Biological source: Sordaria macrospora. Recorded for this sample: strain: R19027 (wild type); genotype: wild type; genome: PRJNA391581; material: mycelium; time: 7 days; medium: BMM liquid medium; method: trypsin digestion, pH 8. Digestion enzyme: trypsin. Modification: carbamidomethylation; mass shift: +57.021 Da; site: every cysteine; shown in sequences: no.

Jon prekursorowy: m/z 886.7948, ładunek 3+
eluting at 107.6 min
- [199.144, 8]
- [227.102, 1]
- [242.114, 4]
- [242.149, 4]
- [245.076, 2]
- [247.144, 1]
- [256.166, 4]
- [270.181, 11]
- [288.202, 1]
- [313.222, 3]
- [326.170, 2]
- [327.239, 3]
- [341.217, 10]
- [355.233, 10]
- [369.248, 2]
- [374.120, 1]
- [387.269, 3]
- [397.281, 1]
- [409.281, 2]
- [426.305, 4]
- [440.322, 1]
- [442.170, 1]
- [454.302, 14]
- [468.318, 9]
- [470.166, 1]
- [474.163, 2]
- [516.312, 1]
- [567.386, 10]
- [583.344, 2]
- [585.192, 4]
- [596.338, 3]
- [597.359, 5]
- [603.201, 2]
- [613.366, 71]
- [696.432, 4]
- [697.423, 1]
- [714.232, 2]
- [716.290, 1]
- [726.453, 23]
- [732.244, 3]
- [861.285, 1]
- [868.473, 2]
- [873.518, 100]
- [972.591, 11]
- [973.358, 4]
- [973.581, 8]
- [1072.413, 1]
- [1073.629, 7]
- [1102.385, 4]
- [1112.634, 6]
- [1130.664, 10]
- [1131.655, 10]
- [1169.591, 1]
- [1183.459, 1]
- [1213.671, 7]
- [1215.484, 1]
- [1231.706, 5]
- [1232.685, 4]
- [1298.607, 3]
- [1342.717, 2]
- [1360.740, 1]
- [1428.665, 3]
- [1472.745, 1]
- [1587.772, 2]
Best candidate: VVAALLEN(deam)GWDEETGTVFIPEVLR
Certainty: high
Share of listed intensity explained: 81%
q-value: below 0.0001
Source protein: serine--tRNA ligase (SMACR_09365, A0A8S8ZKW8)
Organism: Sordaria macrospora
Stretches of unproven order: N8-G9, W10-D11, L23-R24
Annotation: 288.20 (y2); 387.27 (y3); 516.31 (y4); 613.37 (y5); 726.45 (y6); 873.52 (y7); 972.59 (y8); 1073.63 (y9); 1130.66 (y10); 1231.71 (y11); 1360.74 (y12); 199.14 (b2); 270.18 (b3); 341.22 (b4); 454.30 (b5); 567.39 (b6); 696.43 (b7); 868.47 (b9); 1169.59 (b11); 1298.61 (b12); 596.34 (y5-NH3); 1112.63 (y10-H2O); 1213.67 (y11-H2O); 1342.72 (y12-H2O); 1472.75 (y13-NH3); 1587.77 (y14-NH3); 313.22 (a4); 426.31 (a5); 227.10 (internal PE); 242.15 (internal VAA); 245.08 (internal EN(deam)); 247.14 (internal VF); 256.17 (internal AAL); 326.17 (internal PEV); 355.23 (internal VAAL); 369.25 (internal AALL); 374.12 (internal DEE); 474.16 (internal N(deam)GWD)